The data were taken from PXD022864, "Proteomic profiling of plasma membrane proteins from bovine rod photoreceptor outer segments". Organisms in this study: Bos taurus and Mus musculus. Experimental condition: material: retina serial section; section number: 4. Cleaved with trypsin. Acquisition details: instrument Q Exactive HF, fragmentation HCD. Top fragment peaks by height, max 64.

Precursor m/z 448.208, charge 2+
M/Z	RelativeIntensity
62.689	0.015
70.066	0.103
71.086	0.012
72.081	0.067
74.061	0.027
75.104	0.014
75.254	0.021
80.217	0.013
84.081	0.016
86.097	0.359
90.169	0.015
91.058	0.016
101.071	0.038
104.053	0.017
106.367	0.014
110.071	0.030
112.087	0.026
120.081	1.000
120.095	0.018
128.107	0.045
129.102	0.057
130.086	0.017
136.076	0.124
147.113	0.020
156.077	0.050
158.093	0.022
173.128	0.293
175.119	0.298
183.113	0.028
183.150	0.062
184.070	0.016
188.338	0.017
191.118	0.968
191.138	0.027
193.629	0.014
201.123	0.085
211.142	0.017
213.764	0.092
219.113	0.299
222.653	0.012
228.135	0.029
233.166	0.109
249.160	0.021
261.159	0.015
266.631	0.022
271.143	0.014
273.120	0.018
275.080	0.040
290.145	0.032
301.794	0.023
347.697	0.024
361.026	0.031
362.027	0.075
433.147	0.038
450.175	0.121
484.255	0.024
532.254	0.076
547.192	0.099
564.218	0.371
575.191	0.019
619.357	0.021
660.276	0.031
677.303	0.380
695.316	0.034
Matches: {"AFLNC(cam)DR": "firm"}
Formula: C37H58N12O12S
Monoisotopic mass: 894.4018 Da
Intensity explained: 70%
Bonds covered: 5 of 6
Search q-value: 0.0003
Neutral mass: 894.401 Da
Order taken from the database: A1-F2
Assigned peaks: 120.081 is imm(F) | 191.118 is a2 | 677.303 is y5 | 564.218 is y4 | 86.097 is imm(L/I) | 219.113 is b2 | 175.119 is y1 | 450.175 is y3 | 233.166 is internal-FL-CO | 547.192 is y4-NH3 | 275.080 is internal-NC(cam) | 433.147 is y3-NH3 | 290.145 is y2 | 660.276 is y5-NH3 | 228.135 is internal-LN | 112.087 is imm(R-NH3) | 158.093 is y1-NH3 | 273.120 is y2-NH3 | 261.159 is internal-FL